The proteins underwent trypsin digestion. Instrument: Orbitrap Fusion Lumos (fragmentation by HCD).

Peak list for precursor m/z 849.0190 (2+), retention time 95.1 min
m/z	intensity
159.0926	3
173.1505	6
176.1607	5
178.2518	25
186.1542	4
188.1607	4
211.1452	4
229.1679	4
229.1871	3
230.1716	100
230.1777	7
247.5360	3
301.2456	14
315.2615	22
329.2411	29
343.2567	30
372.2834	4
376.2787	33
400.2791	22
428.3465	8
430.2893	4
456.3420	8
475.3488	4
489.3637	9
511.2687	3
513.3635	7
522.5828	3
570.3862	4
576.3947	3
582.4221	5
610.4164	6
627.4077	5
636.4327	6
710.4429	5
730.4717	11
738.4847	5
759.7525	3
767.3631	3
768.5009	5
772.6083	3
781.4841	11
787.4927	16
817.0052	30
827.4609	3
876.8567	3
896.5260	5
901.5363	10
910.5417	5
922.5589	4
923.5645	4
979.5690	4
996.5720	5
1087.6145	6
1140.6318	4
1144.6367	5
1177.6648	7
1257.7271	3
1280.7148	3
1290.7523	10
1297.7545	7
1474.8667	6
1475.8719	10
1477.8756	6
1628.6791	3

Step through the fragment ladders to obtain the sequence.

A precursor at m/z 849.0190 with charge 2+ means a neutral mass of 1696.023 Da.

y ions: C-terminus first, starting mass water plus a proton (19.018):
y1 376.2787: +357.2609 = K(+229.16)
y2 475.3488: +99.0701 = V
y3 576.3947: +101.0459 = T
y5 730.4717: +154.0770 = a gap, perhaps G + P
y6 787.4927: +57.0210 = G
y7 901.5363: +114.0436 = N
y8 1087.6145: +186.0782 = W
y10 1297.7545: +210.1400 = a gap, perhaps L/I + P
Subtracting the last y ion from MH+: 399.28 = a gap, perhaps A + V, or G + L/I, after taking off the terminal +229.16

The b-ion series, read from the N-terminus, with a start of 1.007 (one proton):
b1 329.2411: +328.2338 = V with the terminal +229.16
b2 400.2791: +71.0380 = A
b4 610.4164: +210.1373 = a gap, perhaps L/I + P
b6 910.5417: +300.1253 = a gap, perhaps H + Y, or N + W

What the steps support is [+229.1629]-VA[gap 210.1373]WNG[gap 154.0770]TVK[+229.1629]; they leave the rest open.

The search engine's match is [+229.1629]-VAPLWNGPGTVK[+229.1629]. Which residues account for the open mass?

The gap of 210.1373 is PL, calculated 210.137.
The gap of 154.0770 is PG, calculated 154.074.
The peptide's calculated mass is 1696.008 Da.

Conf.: 0.99
Peak labels:
230.1716: whole tag
376.2787: y1+
329.2411: b1+
400.2791: b2+
787.4927: y6+
301.2456: a1+
730.4717: y5+
901.5363: y7+
1297.7545: y10+
1087.6145: y8+
610.4164: b4+
910.5417: b6+
582.4221: a4+
372.2834: a2+
475.3488: y2+
159.0926: immonium W
511.2687: internal-PLWN
576.3947: y3+